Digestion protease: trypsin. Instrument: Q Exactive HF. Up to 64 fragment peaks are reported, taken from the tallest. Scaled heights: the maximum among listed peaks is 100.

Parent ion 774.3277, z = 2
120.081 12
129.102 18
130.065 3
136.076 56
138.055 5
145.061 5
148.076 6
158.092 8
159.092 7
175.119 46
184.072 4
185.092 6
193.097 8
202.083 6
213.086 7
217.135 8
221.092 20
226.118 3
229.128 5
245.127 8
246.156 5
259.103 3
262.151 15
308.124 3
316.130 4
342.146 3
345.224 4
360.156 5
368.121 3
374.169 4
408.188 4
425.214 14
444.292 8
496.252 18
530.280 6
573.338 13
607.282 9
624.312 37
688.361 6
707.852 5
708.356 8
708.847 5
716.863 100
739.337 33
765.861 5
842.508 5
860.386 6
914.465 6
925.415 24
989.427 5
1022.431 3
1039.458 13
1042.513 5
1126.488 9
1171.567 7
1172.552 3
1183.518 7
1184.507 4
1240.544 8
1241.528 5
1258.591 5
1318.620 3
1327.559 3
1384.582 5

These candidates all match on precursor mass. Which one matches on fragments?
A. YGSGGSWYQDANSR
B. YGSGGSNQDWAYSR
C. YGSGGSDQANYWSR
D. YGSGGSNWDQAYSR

D
The b and y ions that match come to 10 for A, 13 for B, 10 for C and 15 for D.

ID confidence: high
Peak annotations:
y1+	175.119
y2+	262.151
y3+	425.214
y4+	496.252
y5+	624.312
y6+	739.337
y7+	925.415
y8+	1039.458
y9+	1126.488
y10+	1183.518
y11+	1240.544
y12+	1327.559
y13+	1384.582
b2+	221.092
b3+	308.124
y1-NH3+	158.092
y2-NH3+	245.127
y3-NH3+	408.188
y5-NH3+	607.282
y8-NH3+	1022.431
a2+	193.097
GS internal	145.061
SN-H2O internal	184.072
SN internal	202.083
GSN internal	259.103
immonium Y	136.076
immonium W	159.092